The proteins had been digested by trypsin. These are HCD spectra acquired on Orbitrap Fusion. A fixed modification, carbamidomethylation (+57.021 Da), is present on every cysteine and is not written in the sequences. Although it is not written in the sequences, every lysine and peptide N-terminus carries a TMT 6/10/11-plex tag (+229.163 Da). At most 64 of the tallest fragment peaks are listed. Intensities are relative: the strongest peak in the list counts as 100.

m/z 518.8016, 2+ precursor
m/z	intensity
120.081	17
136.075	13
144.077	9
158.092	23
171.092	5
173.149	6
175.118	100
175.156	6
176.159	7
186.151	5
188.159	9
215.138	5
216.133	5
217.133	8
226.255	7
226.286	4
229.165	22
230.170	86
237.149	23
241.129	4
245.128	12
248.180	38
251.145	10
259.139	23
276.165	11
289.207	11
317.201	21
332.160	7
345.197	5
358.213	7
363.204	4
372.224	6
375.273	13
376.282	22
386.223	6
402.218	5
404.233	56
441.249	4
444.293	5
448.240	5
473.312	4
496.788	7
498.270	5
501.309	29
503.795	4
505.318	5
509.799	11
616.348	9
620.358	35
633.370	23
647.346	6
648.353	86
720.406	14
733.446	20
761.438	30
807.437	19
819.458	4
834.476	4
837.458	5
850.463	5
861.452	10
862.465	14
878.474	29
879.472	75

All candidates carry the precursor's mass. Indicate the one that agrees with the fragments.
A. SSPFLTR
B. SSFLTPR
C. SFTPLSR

A = SSPFLTR.

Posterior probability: 95%
What each peak is:
- Imm-F, 120.081
- y_1-NH3, 158.092
- y_1, 175.118
- int. LT, 215.138
- int. PF-CO, 217.133
- cleaved tag, 230.170
- int. PF, 245.128
- y_2-NH3, 259.139
- y_2, 276.165
- a_1, 289.207
- b_1, 317.201
- int. SPF, 332.160
- int. PFL, 358.213
- y_3-NH3, 372.224
- b_2-H2O, 386.223
- b_2, 404.233
- prec-H2O^2, 509.799
- y_5-NH3, 616.348
- a_4, 620.358
- y_5, 633.370
- b_4, 648.353
- y_6, 720.406
- a_5, 733.446
- b_5, 761.438